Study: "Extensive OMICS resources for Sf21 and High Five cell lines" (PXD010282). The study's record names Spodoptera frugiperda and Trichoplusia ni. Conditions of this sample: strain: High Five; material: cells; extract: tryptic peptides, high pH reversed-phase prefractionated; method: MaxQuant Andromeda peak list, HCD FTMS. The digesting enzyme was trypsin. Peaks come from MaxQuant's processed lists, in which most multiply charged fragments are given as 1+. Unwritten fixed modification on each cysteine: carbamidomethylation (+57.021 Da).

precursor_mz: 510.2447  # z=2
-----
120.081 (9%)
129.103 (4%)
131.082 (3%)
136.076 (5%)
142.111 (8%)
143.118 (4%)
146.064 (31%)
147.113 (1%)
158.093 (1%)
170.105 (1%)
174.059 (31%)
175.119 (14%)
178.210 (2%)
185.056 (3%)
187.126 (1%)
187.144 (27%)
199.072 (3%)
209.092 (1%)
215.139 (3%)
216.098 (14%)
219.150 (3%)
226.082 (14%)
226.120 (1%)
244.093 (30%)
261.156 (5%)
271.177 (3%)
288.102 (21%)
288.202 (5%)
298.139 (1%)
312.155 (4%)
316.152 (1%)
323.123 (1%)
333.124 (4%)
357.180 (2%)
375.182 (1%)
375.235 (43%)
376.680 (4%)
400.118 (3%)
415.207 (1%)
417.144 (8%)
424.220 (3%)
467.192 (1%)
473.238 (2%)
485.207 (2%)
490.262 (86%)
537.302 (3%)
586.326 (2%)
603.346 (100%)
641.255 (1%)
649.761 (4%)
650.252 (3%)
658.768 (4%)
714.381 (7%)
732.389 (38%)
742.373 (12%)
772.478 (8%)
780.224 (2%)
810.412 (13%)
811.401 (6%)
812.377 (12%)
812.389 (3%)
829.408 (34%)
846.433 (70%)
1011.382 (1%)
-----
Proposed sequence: [Acetyl]-MNELDSLR, almost certain, 99%
Modified residues: acetylation on the N-terminus | Elemental formula: C41H70N12O16S | Precursor error: -0.5 ppm | Intensity explained: 76% | Bond coverage: 7 of 7 | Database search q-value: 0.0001 | Source protein: Guanine nucleotide-binding protein G(I)/G(S)/G(T) subunit beta-1 (LOC113496053, A0A7E5VRL3) | Residues: 1-8 | Taxon: Trichoplusia ni
Fragment assignments: {"y5": 603.346, "y4": 490.262, "y7": 846.433, "y3": 375.235, "y6": 732.389, "y7-17": 829.408, "a1": 146.064, "b1": 174.059, "int NE": 244.093, "b2": 288.102, "int NE-18": 226.082, "int NE-28": 216.098, "y1": 175.119, "b3": 417.144, "y6-18": 714.381, "y2": 288.202, "b3-17": 400.118, "y2-17": 271.177, "y5-17": 586.326, "y4-17": 473.238, "int NEL": 357.180, "y1-17": 158.093, "int LDS": 316.152, "y7-17(2+)": 415.207, "int LDS-18": 298.139}